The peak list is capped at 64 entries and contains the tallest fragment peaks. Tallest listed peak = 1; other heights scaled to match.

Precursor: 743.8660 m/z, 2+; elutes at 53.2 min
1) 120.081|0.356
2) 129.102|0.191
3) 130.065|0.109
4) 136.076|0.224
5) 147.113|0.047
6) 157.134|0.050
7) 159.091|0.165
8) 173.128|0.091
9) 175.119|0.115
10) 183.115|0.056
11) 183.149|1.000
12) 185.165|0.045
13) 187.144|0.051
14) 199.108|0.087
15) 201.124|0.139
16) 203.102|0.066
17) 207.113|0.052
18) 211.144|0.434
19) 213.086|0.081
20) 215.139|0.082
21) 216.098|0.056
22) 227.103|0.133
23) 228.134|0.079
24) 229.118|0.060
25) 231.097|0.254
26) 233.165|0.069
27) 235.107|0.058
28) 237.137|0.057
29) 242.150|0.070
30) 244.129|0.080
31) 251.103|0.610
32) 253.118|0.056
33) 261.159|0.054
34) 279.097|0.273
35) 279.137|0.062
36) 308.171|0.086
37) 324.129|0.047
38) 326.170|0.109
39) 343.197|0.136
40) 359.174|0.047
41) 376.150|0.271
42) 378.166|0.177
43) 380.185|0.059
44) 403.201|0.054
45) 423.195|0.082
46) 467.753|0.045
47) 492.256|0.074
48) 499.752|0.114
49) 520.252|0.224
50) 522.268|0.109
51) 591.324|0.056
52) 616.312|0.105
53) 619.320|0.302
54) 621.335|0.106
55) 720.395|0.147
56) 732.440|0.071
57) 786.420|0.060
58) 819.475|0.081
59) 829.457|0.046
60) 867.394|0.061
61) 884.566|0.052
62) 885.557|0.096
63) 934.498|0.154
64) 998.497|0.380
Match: DYPLPDVAHVTM[Oxidation]L, 99%
Modified residues: oxidation on M12 | Formula: C67H103N15O21S | Bond coverage: 7 of 12 | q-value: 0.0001 | Protein's organism: Mus musculus | Peptide ends: one end was not made by the enzyme | Order taken from the database: D1-Y2, P5-D6, V7-A8, H9-V10, M12-L13
Annotation:
251.103	a2
998.497	y9
619.320	internal PDVAHV
279.097	b2
376.150	b3
520.252	internal PDVAH
136.076	imm(Y)
934.498	y9-64
499.752	y9^2
326.170	internal LPD
616.312	y5
308.171	internal VAH
215.139	y2-64
423.195	internal DVAH
279.137	y2
786.420	y7
380.185	y3
467.753	y9-64^2

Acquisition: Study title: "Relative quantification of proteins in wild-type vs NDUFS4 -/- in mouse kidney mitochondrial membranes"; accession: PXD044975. Organism of origin: Mus musculus. The study examines how loss of complex I subunit NDUFS4, in a mouse model of Leigh syndrome, affects complex I structure, assembly and function. This dataset gives label-free relative quantification of proteins in kidney mitochondrial membranes from wild-type and ndufs4 knockout littermates, with repeated injections of one sample per genotype. Sample conditions: material: kidney mitochondrial membranes; genotype: Ndufs4 knockout (-/-); health: Leigh syndrome model; time: age 4-5 weeks. Digestion of the proteins employed trypsin. Instrument and fragmentation method: Q Exactive HF, HCD.